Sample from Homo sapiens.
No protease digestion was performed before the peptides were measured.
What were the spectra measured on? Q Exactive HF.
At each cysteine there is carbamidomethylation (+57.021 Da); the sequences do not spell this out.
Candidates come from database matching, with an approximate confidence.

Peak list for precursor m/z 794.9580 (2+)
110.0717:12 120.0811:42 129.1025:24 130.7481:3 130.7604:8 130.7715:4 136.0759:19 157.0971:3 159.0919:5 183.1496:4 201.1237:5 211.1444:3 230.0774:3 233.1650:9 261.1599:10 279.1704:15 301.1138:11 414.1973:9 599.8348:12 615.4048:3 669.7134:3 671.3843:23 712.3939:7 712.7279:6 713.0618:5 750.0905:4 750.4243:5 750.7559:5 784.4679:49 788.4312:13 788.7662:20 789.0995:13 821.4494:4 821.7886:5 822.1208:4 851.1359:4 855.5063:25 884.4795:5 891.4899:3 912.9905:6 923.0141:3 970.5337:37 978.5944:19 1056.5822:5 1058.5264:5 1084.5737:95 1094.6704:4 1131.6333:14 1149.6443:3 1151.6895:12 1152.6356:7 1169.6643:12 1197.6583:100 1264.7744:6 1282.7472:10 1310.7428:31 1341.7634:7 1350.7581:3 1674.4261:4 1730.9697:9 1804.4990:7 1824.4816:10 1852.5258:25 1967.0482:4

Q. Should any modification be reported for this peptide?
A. Negative.

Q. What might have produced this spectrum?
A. RQATTIIADNIIFL, 0.99

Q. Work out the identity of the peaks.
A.
y2: 279.1704
b6: 671.3843
b7: 784.4679
b8: 855.5063
b9: 970.5337
b10: 1084.5737
b11: 1197.6583
b12: 1310.7428
y2-H2O: 261.1599
a10: 1056.5822
a11: 1169.6643
a12: 1282.7472
int. DN: 230.0774
int. ADN: 301.1138
int. IADN: 414.1973
imm. F: 120.0811

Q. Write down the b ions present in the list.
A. b6, b7, b8, b9, b10, b11 and b12.